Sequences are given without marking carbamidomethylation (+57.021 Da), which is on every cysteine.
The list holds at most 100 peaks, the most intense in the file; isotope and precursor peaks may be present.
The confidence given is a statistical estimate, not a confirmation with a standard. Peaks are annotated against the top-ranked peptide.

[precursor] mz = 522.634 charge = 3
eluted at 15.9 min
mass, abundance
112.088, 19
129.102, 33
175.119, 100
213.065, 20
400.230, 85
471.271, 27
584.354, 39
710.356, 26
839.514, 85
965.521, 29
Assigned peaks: 175.12 (y1 +R) | 400.23 (y4 +PGA) | 471.27 (y5 +A) | 584.35 (y6 +I) | 839.51 (y9 +VGV) | 710.36 (b6-NH3) | 965.52 (b9-NH3) | 112.09 (immonium R-NH3)
Candidates, best first:
  ALRRDDVGVIAPGAR 0.65
  ALRRDDVGVLAPGAR 0.20
Measured neutral mass: 1564.880 Da

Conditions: The sample was sourced from Microbacterium sp. Experimental condition: strain: HG3. Proteolysis: trypsin. These spectra were measured on Q Exactive HF.